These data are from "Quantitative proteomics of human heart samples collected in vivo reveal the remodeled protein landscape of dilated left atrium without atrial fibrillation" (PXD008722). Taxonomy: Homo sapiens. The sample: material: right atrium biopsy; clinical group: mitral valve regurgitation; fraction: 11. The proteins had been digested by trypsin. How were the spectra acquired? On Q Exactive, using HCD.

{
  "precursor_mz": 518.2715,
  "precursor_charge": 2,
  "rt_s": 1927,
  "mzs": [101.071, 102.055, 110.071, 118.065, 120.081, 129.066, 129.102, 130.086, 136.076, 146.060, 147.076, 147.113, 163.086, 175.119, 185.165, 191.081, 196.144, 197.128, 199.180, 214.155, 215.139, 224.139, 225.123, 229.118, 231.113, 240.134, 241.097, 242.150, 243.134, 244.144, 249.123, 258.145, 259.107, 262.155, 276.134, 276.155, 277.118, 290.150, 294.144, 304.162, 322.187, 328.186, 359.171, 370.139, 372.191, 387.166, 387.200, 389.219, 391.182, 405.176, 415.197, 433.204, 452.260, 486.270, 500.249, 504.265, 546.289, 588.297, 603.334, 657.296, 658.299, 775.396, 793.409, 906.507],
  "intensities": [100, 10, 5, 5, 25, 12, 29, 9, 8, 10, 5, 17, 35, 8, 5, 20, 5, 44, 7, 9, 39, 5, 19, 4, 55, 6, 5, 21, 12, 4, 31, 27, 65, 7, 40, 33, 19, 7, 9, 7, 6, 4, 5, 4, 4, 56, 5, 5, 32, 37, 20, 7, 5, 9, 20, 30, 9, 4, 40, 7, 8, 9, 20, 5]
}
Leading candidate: ELW(kyn)VIDEK
Reliability: very likely
Molecular formula: C47H74N10O16 | Explained intensity: 31% | Cleavages seen: 6 of 7 | Protein: Electron transfer flavoprotein-ubiquinone oxidoreductase, mitochondrial (ETFDH, Q16134) | Taxon: Homo sapiens | Residues the ladder does not order: E1-L2
Ion assignments: 102.055 -> a1, 129.102 -> y1-H2O, 130.086 -> y1-NH3, 147.113 -> y1, 215.139 -> a2, 225.123 -> b2-H2O, 243.134 -> b2, 258.145 -> y2-H2O, 276.155 -> y2, 328.186 -> int(VID), 391.182 -> y3, 415.197 -> b3-H2O, 433.204 -> b3, 504.265 -> y4, 603.334 -> y5, 775.396 -> y6-H2O, 793.409 -> y6